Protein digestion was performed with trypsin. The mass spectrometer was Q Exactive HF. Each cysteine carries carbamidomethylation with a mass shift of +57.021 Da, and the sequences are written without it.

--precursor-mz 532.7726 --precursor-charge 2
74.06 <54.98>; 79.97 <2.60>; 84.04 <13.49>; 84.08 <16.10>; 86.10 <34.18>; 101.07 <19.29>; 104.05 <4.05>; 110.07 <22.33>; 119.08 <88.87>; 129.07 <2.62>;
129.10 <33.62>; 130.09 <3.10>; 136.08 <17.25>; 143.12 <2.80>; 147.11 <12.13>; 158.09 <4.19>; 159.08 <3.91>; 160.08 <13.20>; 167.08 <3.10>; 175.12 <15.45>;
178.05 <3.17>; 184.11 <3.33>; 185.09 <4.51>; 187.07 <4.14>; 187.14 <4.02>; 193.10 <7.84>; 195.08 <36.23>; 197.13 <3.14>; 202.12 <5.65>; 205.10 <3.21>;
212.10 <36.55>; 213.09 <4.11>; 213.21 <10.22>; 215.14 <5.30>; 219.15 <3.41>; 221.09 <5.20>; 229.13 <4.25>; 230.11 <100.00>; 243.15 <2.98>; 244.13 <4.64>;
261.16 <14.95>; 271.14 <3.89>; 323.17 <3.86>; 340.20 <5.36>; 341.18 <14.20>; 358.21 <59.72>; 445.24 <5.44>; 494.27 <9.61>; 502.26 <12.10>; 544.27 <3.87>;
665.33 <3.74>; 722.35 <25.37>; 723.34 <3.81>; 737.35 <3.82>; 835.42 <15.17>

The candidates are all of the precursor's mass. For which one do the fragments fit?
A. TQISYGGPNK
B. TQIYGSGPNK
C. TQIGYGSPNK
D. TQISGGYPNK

Best fit: C

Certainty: high, 99%
Peaks accounted for: 230.11 b2, 358.21 y3, 74.06 a1, 212.10 b2-H2O, 86.10 imm L/I, 129.10 y1-H2O, 722.35 y7, 101.07 imm Q, 136.08 imm Y, 84.08 imm K-NH3, 835.42 y8, 261.16 y2, 341.18 y3-NH3, 84.04 imm Q-NH3, 147.11 y1, 502.26 y5, 193.10 int(GY-CO), 202.12 a2, 445.24 y4, 340.20 y3-H2O, 221.09 int(GY), 244.13 y2-NH3, 185.09 int(SP), 213.09 b2-NH3, 665.33 y6, 130.09 y1-NH3, 167.08 int(SP-H2O), 243.15 y2-H2O